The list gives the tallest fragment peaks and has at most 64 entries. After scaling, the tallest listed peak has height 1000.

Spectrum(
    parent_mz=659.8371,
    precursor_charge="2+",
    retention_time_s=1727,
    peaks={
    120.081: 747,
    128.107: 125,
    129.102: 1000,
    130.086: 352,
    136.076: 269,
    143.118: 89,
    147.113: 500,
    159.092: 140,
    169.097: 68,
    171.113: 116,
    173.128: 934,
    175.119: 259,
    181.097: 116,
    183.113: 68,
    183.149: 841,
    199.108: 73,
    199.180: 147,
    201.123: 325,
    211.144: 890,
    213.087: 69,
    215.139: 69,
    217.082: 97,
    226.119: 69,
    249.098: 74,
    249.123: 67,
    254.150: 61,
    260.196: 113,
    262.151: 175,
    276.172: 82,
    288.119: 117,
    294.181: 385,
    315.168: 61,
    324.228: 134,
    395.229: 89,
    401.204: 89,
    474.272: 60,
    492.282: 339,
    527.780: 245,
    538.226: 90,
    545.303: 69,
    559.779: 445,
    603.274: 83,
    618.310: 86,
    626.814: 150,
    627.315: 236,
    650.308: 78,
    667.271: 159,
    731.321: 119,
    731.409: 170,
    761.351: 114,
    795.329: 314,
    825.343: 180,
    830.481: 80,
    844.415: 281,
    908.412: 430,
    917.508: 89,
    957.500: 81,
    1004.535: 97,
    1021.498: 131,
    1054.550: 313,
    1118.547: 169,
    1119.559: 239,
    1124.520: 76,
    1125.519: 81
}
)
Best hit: TVPLIQEM[+15.9949]ESR
Match probability: 0.99
PTMs: oxidation on M8; Monoisotopic mass: 1317.6599 Da; Matched intensity: 34%; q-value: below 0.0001; Species: Mus musculus; Order not shown by the fragments: T1-V2, M8-E9
Annotated peaks: 173.128 [a2] | 175.119 [y1] | 183.113 [b2-H2O] | 201.123 [b2] | 262.151 [y2] | 324.228 [int. PLI] | 527.780 [y9-CH4SO++] | 538.226 [y4] | 559.779 [y9++] | 603.274 [y5-CH4SO] | 667.271 [y5] | 795.329 [y6] | 844.415 [y7-CH4SO] | 908.412 [y7] | 957.500 [y8-CH4SO] | 1021.498 [y8] | 1054.550 [y9-CH4SO] | 1118.547 [y9]

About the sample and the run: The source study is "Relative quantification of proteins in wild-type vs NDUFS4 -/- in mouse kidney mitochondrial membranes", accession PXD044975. Organism(s): Mus musculus. The sample: material: kidney mitochondrial membranes; genotype: wild type; health: healthy; time: age 4-5 weeks. The sample was digested using trypsin. The peptide ions were fragmented by HCD; the mass spectrometer was Q Exactive HF.